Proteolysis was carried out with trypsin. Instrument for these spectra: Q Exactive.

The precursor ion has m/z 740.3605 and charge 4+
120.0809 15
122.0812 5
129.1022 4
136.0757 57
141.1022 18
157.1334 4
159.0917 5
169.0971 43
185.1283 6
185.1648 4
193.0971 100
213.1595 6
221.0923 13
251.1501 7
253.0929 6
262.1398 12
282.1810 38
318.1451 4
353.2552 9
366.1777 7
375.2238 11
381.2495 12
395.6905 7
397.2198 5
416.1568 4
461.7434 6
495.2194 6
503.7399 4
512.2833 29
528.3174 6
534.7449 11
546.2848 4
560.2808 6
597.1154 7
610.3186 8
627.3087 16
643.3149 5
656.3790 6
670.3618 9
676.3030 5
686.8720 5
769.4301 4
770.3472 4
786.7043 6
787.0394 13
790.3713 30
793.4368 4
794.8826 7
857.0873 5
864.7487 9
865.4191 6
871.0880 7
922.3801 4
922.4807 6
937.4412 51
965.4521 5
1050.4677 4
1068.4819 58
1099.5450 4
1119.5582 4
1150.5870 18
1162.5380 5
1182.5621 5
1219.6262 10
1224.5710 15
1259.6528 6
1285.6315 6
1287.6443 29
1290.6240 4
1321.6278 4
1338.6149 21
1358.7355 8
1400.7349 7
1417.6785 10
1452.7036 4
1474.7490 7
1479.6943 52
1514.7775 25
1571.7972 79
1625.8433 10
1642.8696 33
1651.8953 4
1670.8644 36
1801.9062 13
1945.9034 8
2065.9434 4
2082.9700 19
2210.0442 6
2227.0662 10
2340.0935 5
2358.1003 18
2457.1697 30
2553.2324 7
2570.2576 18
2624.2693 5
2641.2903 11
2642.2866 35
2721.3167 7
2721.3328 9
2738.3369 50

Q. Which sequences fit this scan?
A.
1. GYPAIVFQHEIDHLNGVMFYDHIDK, 99%

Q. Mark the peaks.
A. imm. F 120.0809, y1-H2O+ 129.1022, imm. Y 136.0757, int PA-CO 141.1022, int AI-CO 157.1334, int PA 169.0971, int AI 185.1283, int IV-CO 185.1648, a2+ 193.0971, int IV 213.1595, b2+ 221.0923, int HL 251.1501, int DH 253.0929, y2+ 262.1398, int PAI 282.1810, b3+ 318.1451, int IDH 366.1777, y3+ 375.2238, int PAIV 381.2495, y6++ 395.6905, int YDH 416.1568, int HEID 495.2194, y4+ 512.2833, int PAIVF 528.3174, y8++ 534.7449, y5+ 627.3087, int PAIVFQ 656.3790, y19+++ 786.7043, y19+++ 13C 787.0394, y6+ 790.3713, y13++ 794.8826, y7+ 937.4412, y8-H2O+ 1050.4677, y8+ 1068.4819, y10+ 1224.5710, y21++ 1285.6315, y11+ 1338.6149, y16+ 1945.9034, y17-NH3+ 2065.9434, y17+ 2082.9700, y19-H2O+ 2340.0935, y19+ 2358.1003, y20+ 2457.1697, y21-NH3+ 2553.2324, y21+ 2570.2576, y22-NH3+ 2624.2693, y22+ 2641.2903, y23-NH3+ 2721.3167, y23+ 2738.3369

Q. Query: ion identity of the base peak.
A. m/z 193.0971 is a2+: the first 2 residues (GY), charge 1+, minus CO.

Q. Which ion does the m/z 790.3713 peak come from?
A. What appears at m/z 790.3713 is y6+, namely the last 6 residues (YDHIDK), charge 1+.

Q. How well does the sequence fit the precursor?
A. The calculated value is m/z 740.3615, and the resulting error is -1.4 ppm.